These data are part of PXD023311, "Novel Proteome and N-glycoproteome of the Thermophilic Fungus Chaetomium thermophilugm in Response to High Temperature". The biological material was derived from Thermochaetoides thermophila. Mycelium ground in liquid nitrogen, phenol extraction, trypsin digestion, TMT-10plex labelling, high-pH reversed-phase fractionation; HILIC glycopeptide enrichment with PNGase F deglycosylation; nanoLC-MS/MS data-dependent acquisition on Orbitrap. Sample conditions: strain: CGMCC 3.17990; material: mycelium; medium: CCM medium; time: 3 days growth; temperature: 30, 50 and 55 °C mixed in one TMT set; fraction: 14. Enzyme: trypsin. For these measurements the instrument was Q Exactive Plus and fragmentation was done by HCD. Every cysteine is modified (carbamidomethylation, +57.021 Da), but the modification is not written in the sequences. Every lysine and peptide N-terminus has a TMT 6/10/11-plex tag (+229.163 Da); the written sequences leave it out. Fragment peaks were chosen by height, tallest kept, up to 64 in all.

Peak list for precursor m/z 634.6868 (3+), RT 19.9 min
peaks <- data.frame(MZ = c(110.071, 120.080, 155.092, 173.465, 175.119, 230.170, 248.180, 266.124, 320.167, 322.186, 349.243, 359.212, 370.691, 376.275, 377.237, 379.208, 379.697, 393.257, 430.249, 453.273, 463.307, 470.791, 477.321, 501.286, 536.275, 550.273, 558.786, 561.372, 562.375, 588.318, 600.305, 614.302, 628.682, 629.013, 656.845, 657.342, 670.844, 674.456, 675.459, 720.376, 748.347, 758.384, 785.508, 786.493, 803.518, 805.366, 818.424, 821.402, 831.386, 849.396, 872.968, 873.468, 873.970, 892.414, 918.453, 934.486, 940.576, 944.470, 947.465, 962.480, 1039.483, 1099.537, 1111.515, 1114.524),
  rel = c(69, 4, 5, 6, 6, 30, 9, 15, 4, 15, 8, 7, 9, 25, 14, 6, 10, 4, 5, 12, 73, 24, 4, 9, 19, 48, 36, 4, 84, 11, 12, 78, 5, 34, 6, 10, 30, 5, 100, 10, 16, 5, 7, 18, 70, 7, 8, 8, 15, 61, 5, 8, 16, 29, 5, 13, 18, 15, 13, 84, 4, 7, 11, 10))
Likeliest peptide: EAASCTLHQLVSK 99%
Modifications: only the fixed ones
Formula: C76[13C]8H142N20[15N]2O25S
Backbone bonds with an ion: 12 of 12
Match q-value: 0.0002
Precursor neutral mass: 1901.039 Da
Order not fixed by the main ion series: none
Peaks accounted for: imm H 110.071, cleaved tag 230.170, int HQ 266.124, b1 359.212, y1 376.275, int LHQ 379.208, y5-H2O^2 393.257, b2 430.249, y2 463.307, y6^2 470.791, b3 501.286, b8^2 550.273, y3 562.375, b4 588.318, b9^2 614.302, precursor-H2O^3 628.682, precursor-NH3^3 629.013, b10^2 670.844, y4 675.459, b11^2 720.376, b5 748.347, y5-H2O 785.508, y5-NH3 786.493, y5 803.518, a6 821.402, b6-H2O 831.386, b6 849.396, a7 934.486, y6 940.576, b7-H2O 944.470, b7 962.480, b8 1099.537